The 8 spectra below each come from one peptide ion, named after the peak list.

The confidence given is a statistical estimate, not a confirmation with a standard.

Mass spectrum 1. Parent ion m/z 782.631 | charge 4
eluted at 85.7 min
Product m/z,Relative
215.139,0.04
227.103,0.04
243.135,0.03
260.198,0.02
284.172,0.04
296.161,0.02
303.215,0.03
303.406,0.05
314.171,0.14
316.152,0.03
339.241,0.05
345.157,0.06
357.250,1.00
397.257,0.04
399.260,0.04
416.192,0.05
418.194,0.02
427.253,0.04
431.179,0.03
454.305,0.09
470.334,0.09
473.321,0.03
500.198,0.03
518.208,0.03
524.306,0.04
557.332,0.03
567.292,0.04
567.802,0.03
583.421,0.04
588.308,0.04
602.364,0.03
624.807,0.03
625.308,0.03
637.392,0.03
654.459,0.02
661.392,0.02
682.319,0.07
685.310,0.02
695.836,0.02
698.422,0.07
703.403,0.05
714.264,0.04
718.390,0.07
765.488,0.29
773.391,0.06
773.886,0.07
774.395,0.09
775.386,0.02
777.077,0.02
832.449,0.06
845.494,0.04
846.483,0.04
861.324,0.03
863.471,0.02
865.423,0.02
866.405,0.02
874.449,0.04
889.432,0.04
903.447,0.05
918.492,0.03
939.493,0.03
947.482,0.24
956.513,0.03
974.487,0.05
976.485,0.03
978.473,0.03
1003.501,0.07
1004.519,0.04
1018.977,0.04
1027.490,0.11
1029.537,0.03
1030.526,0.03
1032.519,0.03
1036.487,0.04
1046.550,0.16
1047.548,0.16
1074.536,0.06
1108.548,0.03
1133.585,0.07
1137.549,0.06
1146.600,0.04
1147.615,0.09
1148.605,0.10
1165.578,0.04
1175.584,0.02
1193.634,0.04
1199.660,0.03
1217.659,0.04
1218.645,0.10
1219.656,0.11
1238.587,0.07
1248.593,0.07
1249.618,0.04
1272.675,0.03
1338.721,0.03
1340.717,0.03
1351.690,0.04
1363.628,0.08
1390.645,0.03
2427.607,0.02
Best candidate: SKIEVSTEEAPEEENDFFNSFTTVLHK, 90%
Elemental formula: C138H207N33O50; From protein: PHD finger protein 3 (PHF3, Q92576); Residues the ladder does not order: S1-V5, S6-E8, P11-D16, N19-S20, T22-V24, H26-K27
Labelled peaks:
* 284.172 = y2
* 314.171 = b6-NH3++
* 397.257 = y3
* 557.332 = b5
* 588.308 = y10-H2O++
* 685.310 = y17+++
* 698.422 = y6
* 845.494 = y7
* 874.449 = b8
* 1003.501 = b9
* 1018.977 = y17-NH3++
* 1027.490 = y17++
* 1029.537 = y9-NH3
* 1046.550 = y9
* 1047.548 = y9 isotope
* 1074.536 = b10
* 1193.634 = y10
* 1340.717 = y11

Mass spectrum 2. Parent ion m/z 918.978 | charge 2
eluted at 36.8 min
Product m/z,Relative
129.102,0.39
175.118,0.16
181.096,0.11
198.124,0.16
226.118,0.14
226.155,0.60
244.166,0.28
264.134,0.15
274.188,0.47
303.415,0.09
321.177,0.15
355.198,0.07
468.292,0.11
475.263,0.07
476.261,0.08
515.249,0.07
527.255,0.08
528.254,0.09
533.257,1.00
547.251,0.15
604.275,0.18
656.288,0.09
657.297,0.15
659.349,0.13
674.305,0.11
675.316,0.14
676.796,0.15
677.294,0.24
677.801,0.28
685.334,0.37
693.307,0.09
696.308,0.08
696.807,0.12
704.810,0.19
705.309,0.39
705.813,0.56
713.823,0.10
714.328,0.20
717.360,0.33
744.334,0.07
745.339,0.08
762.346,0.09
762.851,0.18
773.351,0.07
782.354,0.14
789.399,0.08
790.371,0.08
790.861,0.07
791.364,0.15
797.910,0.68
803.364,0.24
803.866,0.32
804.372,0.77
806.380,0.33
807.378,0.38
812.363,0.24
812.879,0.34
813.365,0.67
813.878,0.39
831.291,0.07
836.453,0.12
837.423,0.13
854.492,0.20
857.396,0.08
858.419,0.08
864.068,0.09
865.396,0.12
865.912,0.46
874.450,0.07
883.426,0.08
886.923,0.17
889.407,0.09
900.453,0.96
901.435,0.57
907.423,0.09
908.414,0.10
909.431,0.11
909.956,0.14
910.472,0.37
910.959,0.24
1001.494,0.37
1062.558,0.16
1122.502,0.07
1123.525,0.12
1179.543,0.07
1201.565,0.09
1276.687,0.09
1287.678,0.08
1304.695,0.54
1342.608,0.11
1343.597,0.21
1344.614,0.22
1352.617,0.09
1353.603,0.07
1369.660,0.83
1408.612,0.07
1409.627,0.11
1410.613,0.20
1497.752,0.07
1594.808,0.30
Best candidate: NKPKPAAEPSNGIPDSSK, 90%
Elemental formula: C78H129N23O28; From protein: Spermatogenesis-associated serine-rich protein 2 (SPATS2, Q86XZ4); Residues the ladder does not order: N1-K2, P5-A6, A7-E8, P9-I13, P14-D15, S16-K18
Labelled peaks:
* 129.102 = y1-H2O
* 226.118 = b2-NH3
* 321.177 = y3
* 468.292 = b4
* 515.249 = y5-H2O
* 533.257 = y5
* 685.334 = y14++
* 789.399 = y16-NH3++
* 797.910 = y16++
* 910.472 = p-NH3++
* 1001.494 = y10
* 1201.565 = y12
* 1287.678 = b13-NH3
* 1304.695 = b13
* 1369.660 = y14
* 1497.752 = y15
* 1594.808 = y16

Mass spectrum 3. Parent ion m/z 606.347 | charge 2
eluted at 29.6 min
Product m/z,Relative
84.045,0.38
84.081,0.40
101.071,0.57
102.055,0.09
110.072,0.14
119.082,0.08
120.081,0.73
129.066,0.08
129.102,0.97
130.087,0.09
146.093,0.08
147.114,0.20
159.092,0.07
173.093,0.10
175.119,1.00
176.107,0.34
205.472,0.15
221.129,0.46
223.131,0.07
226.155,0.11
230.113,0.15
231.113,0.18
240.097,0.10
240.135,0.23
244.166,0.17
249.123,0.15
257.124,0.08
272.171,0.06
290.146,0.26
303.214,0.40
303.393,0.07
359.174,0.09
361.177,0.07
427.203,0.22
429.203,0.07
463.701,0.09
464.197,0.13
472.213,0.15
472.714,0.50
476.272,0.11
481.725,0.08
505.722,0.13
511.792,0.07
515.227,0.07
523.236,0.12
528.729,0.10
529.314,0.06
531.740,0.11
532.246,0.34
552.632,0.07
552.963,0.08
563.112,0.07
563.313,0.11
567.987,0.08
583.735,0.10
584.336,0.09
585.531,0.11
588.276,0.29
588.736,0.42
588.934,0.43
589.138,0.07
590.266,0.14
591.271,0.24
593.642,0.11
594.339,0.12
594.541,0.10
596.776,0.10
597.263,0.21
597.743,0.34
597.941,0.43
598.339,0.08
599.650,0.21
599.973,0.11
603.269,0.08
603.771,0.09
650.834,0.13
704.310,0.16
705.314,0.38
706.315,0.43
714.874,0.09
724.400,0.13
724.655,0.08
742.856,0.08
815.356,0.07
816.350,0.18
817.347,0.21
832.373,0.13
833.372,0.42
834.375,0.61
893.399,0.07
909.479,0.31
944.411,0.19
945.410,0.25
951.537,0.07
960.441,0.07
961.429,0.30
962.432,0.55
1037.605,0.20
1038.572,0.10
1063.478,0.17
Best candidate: TAAPSVRPEKR, 90%
Elemental formula: C51H90N18O16; From protein: Ribosome biogenesis protein BOP1 (BOP1, Q14137); Residues the ladder does not order: T1-A2, A3-R7, P8-E9
Labelled peaks:
* 84.045 = immonium E-H2O
* 84.081 = immonium K-NH3
* 102.055 = immonium E
* 173.093 = b2
* 175.119 = y1
* 303.214 = y2
* 476.272 = y8-NH3++
* 511.792 = y9-NH3++
* 529.314 = y4
* 909.479 = b9
* 951.537 = y8-NH3

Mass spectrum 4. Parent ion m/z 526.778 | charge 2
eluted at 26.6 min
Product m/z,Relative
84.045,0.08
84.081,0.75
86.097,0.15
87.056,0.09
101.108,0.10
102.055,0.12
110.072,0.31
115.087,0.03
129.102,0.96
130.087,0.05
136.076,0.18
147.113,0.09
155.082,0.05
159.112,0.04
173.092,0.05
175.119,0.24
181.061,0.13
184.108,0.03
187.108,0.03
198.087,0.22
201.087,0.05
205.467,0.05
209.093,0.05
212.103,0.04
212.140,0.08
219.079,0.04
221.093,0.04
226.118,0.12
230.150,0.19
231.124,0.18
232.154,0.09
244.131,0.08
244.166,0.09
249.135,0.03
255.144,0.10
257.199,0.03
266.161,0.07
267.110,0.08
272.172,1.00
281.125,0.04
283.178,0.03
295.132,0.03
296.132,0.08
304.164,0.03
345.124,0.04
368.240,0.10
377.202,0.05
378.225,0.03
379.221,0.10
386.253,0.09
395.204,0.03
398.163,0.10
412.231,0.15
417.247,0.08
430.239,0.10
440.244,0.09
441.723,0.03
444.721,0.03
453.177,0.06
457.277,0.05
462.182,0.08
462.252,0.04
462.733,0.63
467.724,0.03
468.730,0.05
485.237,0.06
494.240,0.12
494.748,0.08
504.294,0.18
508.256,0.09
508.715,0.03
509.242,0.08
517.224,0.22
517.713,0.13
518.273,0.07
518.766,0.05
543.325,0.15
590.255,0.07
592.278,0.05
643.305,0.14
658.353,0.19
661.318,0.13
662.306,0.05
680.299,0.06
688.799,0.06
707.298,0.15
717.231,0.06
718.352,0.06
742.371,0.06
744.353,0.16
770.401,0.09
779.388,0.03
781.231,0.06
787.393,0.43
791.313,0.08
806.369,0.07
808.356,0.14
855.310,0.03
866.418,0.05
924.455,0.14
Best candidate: KHEDSAIPR, 99%
Elemental formula: C44H73N15O15; From protein: Cell division cycle 5-like protein (CDC5L, Q99459); Residues the ladder does not order: S5-I7
Labelled peaks:
* 84.045 = immonium E-H2O
* 84.081 = immonium K-NH3
* 86.097 = immonium L/I
* 101.108 = a1
* 102.055 = immonium E
* 110.072 = immonium H
* 175.119 = y1
* 249.135 = b2-NH3
* 255.144 = y2-NH3
* 266.161 = b2
* 272.172 = y2
* 395.204 = b3
* 462.733 = y8++
* 543.325 = y5
* 658.353 = y6
* 787.393 = y7
* 924.455 = y8

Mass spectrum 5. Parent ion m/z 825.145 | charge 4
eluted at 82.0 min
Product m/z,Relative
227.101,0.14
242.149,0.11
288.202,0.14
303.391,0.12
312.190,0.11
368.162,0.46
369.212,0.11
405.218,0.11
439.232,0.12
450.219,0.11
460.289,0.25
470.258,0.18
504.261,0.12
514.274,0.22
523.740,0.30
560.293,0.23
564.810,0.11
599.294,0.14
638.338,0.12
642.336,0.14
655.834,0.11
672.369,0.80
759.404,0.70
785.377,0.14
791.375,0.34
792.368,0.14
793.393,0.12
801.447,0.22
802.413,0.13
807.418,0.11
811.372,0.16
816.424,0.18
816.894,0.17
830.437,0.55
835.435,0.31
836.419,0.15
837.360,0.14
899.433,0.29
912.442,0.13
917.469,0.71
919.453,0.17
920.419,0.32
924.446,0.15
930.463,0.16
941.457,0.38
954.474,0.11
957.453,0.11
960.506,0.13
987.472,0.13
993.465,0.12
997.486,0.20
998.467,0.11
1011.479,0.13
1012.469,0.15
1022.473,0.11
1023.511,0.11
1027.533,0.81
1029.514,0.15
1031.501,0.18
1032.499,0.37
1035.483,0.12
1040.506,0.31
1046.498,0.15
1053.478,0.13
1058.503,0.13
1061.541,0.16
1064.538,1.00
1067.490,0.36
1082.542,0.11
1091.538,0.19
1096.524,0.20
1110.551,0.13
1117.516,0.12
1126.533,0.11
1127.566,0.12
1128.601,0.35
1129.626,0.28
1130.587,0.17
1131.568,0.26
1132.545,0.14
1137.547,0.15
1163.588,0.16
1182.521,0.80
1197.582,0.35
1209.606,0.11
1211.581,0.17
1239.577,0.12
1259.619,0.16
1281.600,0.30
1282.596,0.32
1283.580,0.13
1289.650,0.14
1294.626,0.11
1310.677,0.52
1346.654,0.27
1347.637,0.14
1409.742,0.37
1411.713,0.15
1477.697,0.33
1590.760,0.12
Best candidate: TPIGTPAM[Oxidation]NM[Oxidation]ATPTPGHIMSMTPEQLQAWR, 99%
Elemental formula: C141H225N39O44S4; From protein: Splicing factor 3B subunit 1 (SF3B1, O75533); Residues the ladder does not order: T1-I3, P6-M8, P13-T14, P15-H17, Q25-L26, Q27-R30
Labelled peaks:
* 312.190 = b3
* 369.212 = b4
* 470.258 = b5
* 514.274 = y8++
* 560.293 = y4
* 785.377 = b8
* 801.447 = y6
* 835.435 = b9-CH4SO
* 899.433 = b9
* 930.463 = y7
* 941.457 = y16++
* 1011.479 = b20-NH3++
* 1027.533 = y8
* 1031.501 = y18-H2O++
* 1040.506 = y18++
* 1110.551 = y9-H2O
* 1117.516 = b11
* 1126.533 = y20++
* 1128.601 = y9
* 1259.619 = y10
* 1346.654 = y11
* 1477.697 = y12
* 1590.760 = y13

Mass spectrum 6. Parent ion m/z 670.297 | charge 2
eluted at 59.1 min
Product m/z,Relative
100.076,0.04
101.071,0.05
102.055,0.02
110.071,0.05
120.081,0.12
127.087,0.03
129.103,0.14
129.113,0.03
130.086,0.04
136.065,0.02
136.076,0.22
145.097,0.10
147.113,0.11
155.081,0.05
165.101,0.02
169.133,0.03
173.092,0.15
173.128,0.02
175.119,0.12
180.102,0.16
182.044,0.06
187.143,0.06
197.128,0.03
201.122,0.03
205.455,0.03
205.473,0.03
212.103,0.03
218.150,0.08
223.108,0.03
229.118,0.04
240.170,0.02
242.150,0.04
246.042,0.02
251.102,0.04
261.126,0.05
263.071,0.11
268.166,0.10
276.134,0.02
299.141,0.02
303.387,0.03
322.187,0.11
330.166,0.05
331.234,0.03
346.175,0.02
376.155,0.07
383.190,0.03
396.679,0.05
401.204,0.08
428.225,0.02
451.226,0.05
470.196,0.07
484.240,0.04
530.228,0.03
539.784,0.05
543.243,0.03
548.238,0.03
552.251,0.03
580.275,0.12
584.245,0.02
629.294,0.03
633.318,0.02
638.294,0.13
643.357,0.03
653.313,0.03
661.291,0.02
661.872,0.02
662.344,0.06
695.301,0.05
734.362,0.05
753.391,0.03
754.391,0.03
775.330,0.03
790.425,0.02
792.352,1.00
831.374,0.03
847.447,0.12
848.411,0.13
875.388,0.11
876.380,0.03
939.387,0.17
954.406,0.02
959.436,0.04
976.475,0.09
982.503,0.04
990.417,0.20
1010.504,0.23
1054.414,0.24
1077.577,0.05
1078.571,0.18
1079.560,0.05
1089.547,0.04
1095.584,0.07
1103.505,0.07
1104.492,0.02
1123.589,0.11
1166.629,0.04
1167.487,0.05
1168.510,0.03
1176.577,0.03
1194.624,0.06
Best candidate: ATLDM[Oxidation]PDEEFR, 99%
Elemental formula: C56H86N14O22S; From protein: UPF0488 protein C8orf33 (C8orf33, Q9H7E9); Residues the ladder does not order: A1-T2
Labelled peaks:
* 102.055 = immonium E
* 120.081 = immonium F
* 129.113 = immonium R
* 145.097 = a2
* 155.081 = b2-H2O
* 173.092 = b2
* 175.119 = y1
* 268.166 = b3-H2O
* 322.187 = y2
* 330.166 = internal TLD
* 376.155 = internal LDM[Oxidation]
* 383.190 = b4-H2O
* 396.679 = y6++
* 401.204 = b4
* 451.226 = y3
* 470.196 = y7++
* 484.240 = b5-CH4SO
* 530.228 = b5-H2O
* 548.238 = b5
* 580.275 = y4
* 638.294 = p-CH4SO++
* 661.291 = p-H2O++
* 695.301 = y5
* 775.330 = y6-NH3
* 792.352 = y6
* 875.388 = y7-CH4SO
* 939.387 = y7
* 954.406 = b9-CH4SO
* 990.417 = y8-CH4SO
* 1054.414 = y8
* 1103.505 = y9-CH4SO
* 1167.487 = y9

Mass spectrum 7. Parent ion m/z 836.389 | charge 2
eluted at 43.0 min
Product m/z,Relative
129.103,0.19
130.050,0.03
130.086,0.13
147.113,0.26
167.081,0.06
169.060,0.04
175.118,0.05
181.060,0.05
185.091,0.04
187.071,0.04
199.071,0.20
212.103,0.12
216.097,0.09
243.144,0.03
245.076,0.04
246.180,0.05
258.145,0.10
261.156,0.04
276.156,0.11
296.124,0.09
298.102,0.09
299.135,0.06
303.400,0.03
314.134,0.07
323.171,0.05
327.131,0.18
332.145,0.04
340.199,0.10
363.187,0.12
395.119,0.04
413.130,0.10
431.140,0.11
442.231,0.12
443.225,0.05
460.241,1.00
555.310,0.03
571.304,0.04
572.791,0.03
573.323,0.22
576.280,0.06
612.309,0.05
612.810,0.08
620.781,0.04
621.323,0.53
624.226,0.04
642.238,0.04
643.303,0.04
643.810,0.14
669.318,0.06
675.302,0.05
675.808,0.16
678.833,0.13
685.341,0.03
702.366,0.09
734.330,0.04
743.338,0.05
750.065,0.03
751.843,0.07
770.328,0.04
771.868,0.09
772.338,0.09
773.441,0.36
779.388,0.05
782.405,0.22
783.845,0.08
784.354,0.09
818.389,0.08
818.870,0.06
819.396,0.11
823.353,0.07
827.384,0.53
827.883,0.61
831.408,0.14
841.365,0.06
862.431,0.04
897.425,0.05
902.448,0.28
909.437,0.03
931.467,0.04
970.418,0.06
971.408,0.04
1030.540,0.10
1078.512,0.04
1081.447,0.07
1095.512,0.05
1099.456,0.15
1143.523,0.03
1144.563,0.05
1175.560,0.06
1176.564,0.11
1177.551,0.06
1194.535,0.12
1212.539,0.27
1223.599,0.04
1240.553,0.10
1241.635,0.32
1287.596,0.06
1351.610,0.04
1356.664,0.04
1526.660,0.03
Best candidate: EGEDPNKAEELPSEK, 99%
Elemental formula: C69H110N18O30; From protein: Cytoplasmic 60S subunit biogenesis factor ZNF622 (ZNF622, Q969S3); Residues the ladder does not order: none
Labelled peaks:
* 129.103 = y1-H2O
* 130.086 = y1-NH3
* 147.113 = y1
* 167.081 = internal PS-H2O
* 169.060 = b2-H2O
* 185.091 = internal PS
* 187.071 = b2
* 212.103 = internal PN
* 243.144 = internal NK
* 245.076 = internal ED
* 258.145 = y2-H2O
* 276.156 = y2
* 296.124 = internal PSE-H2O
* 298.102 = b3-H2O
* 314.134 = internal PSE
* 327.131 = internal DPN
* 340.199 = internal PNK
* 363.187 = y3
* 413.130 = b4-H2O
* 431.140 = b4
* 442.231 = y4-H2O
* 443.225 = internal NKAE
* 460.241 = y4
* 555.310 = y5-H2O
* 572.791 = y10++
* 573.323 = y5
* 612.309 = y11-H2O++
* 612.810 = y11-NH3++
* 621.323 = y11++
* 624.226 = b6-H2O
* 642.238 = b6
* 669.318 = internal PNKAEE
* 678.833 = y12++
* 685.341 = y6-NH3
* 702.366 = y6
* 770.328 = b7
* 771.868 = y14++
* 823.353 = b8-H2O
* 827.384 = p-H2O++
* 827.883 = p-NH3++
* 831.408 = y7
* 841.365 = b8
* 902.448 = y8
* 970.418 = b9
* 1030.540 = y9
* 1081.447 = b10-H2O
* 1099.456 = b10
* 1194.535 = b11-H2O
* 1212.539 = b11
* 1241.635 = y11
* 1356.664 = y12

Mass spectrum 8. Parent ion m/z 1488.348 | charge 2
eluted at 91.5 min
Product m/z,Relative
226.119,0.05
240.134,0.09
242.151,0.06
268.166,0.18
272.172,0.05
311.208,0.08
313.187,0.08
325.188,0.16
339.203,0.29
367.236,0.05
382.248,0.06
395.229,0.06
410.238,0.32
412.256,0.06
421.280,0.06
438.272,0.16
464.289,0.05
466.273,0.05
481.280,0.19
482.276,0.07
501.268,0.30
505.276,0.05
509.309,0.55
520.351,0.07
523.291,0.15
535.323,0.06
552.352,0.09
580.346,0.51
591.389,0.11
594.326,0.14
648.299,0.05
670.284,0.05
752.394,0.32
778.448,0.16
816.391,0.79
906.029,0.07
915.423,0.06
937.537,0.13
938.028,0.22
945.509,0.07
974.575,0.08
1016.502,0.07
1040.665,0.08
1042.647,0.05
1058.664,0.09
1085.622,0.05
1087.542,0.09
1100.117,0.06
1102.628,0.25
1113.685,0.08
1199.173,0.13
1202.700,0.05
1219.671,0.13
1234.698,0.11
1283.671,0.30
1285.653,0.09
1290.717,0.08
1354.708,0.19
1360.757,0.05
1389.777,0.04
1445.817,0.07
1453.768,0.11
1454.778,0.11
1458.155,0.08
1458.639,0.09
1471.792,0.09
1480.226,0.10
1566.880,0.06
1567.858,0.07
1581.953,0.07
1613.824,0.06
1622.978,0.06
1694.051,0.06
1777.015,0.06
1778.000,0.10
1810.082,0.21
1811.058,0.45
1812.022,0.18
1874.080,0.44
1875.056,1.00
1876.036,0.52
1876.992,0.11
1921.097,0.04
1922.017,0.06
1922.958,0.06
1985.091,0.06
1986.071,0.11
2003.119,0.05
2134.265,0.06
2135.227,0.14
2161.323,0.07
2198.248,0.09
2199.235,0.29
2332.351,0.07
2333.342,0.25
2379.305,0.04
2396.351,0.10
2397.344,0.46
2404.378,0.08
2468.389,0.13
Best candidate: APAVAVAPTPVQPPIIVAPVATVPAM[Oxidation]PQEK, 99%
Elemental formula: C137H227N33O38S; From protein: Ribosome-binding protein 1 (RRBP1, Q9P2E9); Residues the ladder does not order: A1-A3, P8-T9, P10-V11, P14-I15, P19-V20, T22-V23, P24-A25, P27-K30
Labelled peaks:
* 240.134 = b3
* 242.151 = internal AVA
* 268.166 = internal PAV
* 311.208 = a4
* 325.188 = internal PVQ
* 339.203 = b4
* 367.236 = internal VAPV
* 382.248 = a5
* 395.229 = internal PTPV
* 410.238 = b5
* 421.280 = internal PPII
* 438.272 = internal PAVAV
* 501.268 = y4
* 509.309 = b6
* 520.351 = internal PPIIV
* 523.291 = internal PTPVQ
* 552.352 = a7
* 580.346 = b7
* 591.389 = internal PPIIVA
* 648.299 = y5
* 670.284 = internal PAM[Oxidation]PQE
* 752.394 = y7-CH4SO
* 778.448 = b9
* 816.391 = y7
* 937.537 = y18++
* 974.575 = b11
* 1016.502 = y9
* 1087.542 = y10
* 1102.628 = b12
* 1219.671 = y12-CH4SO
* 1283.671 = y12
* 1290.717 = y13-CH4SO
* 1354.708 = y13
* 1389.777 = y14-CH4SO
* 1453.768 = y14
* 1454.778 = y14 isotope
* 1566.880 = y15
* 1777.015 = y17
* 1874.080 = y18
* 1985.091 = y19-NH3
* 2198.248 = y21
* 2379.305 = y23-NH3
* 2396.351 = y23

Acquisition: Source species: Homo sapiens. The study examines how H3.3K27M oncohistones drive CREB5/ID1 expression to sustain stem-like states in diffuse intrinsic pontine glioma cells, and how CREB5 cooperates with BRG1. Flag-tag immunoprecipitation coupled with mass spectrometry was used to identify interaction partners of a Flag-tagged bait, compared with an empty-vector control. Sample details: material: anti-Flag immunoprecipitate from whole-cell lysate; extract: Flag affinity pull-down, SDS-PAGE gel bands. Peptides were generated by digestion with trypsin. The fragmentation method was HCD, and the measurements were made on Q Exactive HF.